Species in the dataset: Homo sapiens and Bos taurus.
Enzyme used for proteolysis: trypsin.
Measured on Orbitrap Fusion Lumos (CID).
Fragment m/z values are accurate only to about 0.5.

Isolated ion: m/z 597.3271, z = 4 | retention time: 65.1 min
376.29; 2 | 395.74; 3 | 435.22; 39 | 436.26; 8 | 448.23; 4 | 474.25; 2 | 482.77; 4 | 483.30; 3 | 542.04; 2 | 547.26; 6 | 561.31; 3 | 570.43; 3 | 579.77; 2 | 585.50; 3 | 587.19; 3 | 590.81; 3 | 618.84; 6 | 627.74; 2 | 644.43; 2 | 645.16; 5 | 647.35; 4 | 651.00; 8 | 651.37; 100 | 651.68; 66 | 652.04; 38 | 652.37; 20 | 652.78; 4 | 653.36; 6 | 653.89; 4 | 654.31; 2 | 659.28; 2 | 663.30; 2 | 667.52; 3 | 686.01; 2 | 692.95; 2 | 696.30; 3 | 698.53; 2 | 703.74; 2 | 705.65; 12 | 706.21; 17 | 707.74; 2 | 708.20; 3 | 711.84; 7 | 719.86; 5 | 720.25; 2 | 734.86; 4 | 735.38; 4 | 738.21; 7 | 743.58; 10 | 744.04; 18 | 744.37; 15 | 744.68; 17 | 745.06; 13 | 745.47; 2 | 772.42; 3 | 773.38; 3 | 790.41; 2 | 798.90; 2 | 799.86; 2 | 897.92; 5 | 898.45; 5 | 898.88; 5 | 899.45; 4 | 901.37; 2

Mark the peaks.
651.37 = b13^3 | 435.22 = y3 | 436.26 = y3 isotope | 448.23 = b2 | 790.41 = b5

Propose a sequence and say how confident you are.
[+229.1629]-AFRGEQYVLEK[+229.1629]GDYPR [0.99]

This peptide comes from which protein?
Beta-crystallin B3 (CRYBB3, P19141, Bos taurus), residues 73 to 88.

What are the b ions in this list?
b2, b5 and b13.

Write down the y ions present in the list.
y3.

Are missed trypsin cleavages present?
2, located after R3 and K11.